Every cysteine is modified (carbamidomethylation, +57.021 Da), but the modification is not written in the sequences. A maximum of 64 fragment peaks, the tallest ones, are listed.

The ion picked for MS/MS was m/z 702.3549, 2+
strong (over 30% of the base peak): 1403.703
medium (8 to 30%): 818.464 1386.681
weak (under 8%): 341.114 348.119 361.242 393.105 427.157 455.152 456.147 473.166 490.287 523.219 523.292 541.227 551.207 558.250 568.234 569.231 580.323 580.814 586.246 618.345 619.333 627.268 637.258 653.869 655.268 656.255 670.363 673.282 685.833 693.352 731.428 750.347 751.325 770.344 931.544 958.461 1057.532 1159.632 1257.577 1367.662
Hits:
* EDNNLSLQEK(hib)K, probable, 90%
Modified residues: hydroxyisobutyrylation on K10 | Formula: C58H98N16O24 | Calculated monoisotopic mass: 1402.6940 Da | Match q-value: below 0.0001 | Source protein: Ras GTPase-activating-like protein IQGAP1 (Iqgap1, Q9JKF1)
Ion assignments:
361.24: y(2)
490.29: y(3)
618.35: y(4)
731.43: y(5)
818.46: y(6)
931.54: y(7)
523.29: y(8) 2+
1159.63: y(9)
580.32: y(9) 2+
473.17: b(4)
586.25: b(5)
673.28: b(6)
1257.58: b(10)
341.11: b(3)-H2O
455.15: b(4)-H2O
568.23: b(5)-H2O
569.23: b(5)-NH3
655.27: b(6)-H2O
656.26: b(6)-NH3
558.25: a(5)
693.35: parent-H2O 2+
1403.70: parent

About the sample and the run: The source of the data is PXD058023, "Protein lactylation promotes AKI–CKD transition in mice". Source organism: Mus musculus. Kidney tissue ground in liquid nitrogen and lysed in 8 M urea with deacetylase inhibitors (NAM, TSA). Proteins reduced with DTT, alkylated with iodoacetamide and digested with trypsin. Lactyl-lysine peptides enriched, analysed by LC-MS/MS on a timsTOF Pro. Sample details: material: kidney. Digestion enzyme: trypsin. Instrument used: timsTOF Pro. Note that fragments of known charge are reported as if singly charged.